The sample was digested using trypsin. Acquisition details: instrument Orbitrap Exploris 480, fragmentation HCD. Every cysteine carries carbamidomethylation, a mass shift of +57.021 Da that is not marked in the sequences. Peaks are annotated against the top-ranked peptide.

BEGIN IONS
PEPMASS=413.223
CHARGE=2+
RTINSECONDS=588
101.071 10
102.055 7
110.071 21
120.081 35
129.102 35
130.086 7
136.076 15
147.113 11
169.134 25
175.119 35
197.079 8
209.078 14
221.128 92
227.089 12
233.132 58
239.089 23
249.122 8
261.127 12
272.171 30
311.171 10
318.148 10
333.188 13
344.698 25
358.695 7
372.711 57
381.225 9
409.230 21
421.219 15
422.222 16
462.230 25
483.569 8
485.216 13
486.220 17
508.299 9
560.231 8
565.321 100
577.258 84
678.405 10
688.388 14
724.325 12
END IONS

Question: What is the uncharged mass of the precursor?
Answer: Using (m/z − 1.00728) × 2, the mass is 824.431 Da.

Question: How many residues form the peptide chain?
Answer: Number of residues: 7.

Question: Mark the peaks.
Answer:
y1	175.119
y2	272.171
y3	409.230
y4	508.299
y5	565.321
y6	678.405
b2	261.127
b3	318.148
a2	233.132
p-CH4SO²⁺	381.225
imm(H)	110.071

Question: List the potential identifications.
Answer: M(ox)IGVHPR 99%